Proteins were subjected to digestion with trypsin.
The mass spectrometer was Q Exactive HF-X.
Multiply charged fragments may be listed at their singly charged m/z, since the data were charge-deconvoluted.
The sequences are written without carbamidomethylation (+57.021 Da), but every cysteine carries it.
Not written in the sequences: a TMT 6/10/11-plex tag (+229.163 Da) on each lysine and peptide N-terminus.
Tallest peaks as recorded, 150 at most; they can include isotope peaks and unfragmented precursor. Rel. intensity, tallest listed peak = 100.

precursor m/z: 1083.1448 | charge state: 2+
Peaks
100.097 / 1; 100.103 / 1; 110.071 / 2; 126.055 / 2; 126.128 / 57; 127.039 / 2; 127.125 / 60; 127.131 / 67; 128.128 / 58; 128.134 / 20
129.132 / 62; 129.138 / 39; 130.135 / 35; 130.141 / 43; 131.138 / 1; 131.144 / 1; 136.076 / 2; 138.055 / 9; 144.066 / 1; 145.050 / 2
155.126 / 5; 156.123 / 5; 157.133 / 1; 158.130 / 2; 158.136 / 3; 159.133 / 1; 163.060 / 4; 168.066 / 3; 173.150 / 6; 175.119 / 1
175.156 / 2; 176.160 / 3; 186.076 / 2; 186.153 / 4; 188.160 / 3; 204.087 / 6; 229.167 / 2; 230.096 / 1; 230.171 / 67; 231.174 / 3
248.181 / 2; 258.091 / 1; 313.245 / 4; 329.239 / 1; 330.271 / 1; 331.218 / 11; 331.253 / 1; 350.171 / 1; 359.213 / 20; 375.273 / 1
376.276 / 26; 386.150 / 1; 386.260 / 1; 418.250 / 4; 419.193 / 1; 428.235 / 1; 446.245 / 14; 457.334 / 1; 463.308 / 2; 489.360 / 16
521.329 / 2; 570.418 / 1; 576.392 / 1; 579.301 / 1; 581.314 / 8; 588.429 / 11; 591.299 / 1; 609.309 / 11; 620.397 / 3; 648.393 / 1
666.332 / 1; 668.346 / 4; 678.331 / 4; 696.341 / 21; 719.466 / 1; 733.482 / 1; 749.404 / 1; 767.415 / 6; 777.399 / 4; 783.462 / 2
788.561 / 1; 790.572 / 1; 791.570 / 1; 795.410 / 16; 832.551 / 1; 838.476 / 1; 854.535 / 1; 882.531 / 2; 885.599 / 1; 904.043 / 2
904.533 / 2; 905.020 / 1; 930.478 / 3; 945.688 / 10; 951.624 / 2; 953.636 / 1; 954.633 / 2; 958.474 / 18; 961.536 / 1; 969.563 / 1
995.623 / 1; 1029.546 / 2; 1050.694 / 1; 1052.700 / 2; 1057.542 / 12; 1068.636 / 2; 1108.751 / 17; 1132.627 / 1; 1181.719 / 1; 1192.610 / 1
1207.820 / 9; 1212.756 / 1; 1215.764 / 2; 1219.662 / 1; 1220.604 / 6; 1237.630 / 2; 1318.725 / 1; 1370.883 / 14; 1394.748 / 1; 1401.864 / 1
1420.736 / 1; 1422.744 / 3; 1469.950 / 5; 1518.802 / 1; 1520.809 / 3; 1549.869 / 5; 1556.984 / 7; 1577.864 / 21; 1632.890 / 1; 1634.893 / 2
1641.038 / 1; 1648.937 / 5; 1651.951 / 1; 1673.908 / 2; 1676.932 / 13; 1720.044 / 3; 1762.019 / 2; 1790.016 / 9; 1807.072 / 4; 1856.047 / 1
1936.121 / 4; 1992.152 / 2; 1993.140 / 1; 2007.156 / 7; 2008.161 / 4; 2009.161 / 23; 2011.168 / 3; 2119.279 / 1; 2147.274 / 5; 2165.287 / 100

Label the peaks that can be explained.
  376.28 y1
  489.36 y2
  588.43 y3
  945.69 y4
  1108.75 y5
  1207.82 y6
  1370.88 y7
  1469.95 y8
  1556.98 y9
  1720.04 y10
  1807.07 y11
  904.04 y11^2
  359.21 b1
  446.25 b2
  609.31 b3
  696.34 b4
  795.41 b5
  958.47 b6
  1057.54 b7
  1220.60 b8
  1577.86 b9
  1676.93 b10
  1790.02 b11
  570.42 y3-H2O
  428.24 b2-H2O
  591.30 b3-H2O
  678.33 b4-H2O
  777.40 b5-H2O
  331.22 a1
  418.25 a2
  581.31 a3
  668.35 a4
  767.42 a5
  930.48 a6
  1029.55 a7
  1192.61 a8
  1549.87 a9
  1648.94 a10
  1762.02 a11
  2165.29 p
  350.17 YSV internal
  457.33 KV internal
  521.33 YK internal
  620.40 VYK internal
  719.47 VYKV internal
  733.48 YKVL internal
  783.46 YVYK internal
  136.08 imm Y
  230.17 tag ion
  126.13 tag reporter
  127.13 tag reporter
  127.13 tag reporter
  128.13 tag reporter
  128.13 tag reporter
  129.13 tag reporter
  129.14 tag reporter
  130.14 tag reporter
  130.14 tag reporter
  131.14 tag reporter
  131.14 tag reporter
  231.17 tag ion 13C

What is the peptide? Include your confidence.
1. ESYSVYVYKVLK (99%)